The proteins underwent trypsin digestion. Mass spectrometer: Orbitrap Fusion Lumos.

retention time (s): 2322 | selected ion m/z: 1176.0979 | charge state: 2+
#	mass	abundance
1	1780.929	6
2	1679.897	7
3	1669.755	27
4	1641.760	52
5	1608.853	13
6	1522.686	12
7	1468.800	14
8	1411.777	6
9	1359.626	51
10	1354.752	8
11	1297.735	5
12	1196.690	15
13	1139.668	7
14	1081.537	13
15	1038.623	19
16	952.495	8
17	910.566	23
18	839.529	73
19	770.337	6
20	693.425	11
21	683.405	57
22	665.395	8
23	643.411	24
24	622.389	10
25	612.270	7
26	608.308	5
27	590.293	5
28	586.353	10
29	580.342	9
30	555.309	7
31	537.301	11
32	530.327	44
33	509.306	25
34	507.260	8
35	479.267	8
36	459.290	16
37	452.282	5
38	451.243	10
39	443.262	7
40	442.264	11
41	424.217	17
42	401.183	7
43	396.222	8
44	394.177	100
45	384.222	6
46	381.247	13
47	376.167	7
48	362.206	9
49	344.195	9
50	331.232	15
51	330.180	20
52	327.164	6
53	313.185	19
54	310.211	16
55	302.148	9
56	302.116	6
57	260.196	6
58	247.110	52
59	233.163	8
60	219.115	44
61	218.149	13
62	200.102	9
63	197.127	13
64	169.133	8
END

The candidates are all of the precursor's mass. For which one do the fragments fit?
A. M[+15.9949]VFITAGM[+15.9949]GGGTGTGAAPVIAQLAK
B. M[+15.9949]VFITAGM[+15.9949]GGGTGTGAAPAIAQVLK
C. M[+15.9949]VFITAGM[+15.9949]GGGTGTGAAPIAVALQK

A (M[+15.9949]VFITAGM[+15.9949]GGGTGTGAAPVIAQLAK). Matched b and y ions by option: 18 for A, 14 for B and 14 for C.

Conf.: 99%
Ion assignments:
- internal PV-CO, 169.133
- internal PV, 197.127
- internal AQ, 200.102
- y2, 218.149
- a2, 219.115
- b2, 247.110
- internal PVI, 310.211
- internal IAQ, 313.185
- b3-CH4SO, 330.180
- y3, 331.232
- internal FIT-H2O, 344.195
- internal FIT, 362.206
- b3-H2O, 376.167
- internal APVI, 381.247
- internal AQLA, 384.222
- b3, 394.177
- y4-NH3, 442.264
- b4-CH4SO, 443.262
- y4, 459.290
- a4, 479.267
- b4, 507.260
- internal PVIAQ, 509.306
- y5, 530.327
- b5-H2O, 590.293
- b5, 608.308
- internal PVIAQL, 622.389
- y6, 643.411
- y8, 839.529
- y9, 910.566
- y11, 1038.623
- y12, 1139.668
- y13, 1196.690
- y14, 1297.735
- y15, 1354.752
- y16, 1411.777
- y17, 1468.800
- y19-CH4SO, 1608.853
- y20-CH4SO, 1679.897
Probable second peptide in the scan: FFRPGYAIEYDYFPPTQLK, 2+, precursor 1176.58. Ions: y2 260.196, b3 451.243, y5 586.353, y6 683.405, b8 952.495, b9 1081.537, b11 1359.626, b12 1522.686, b13 1669.755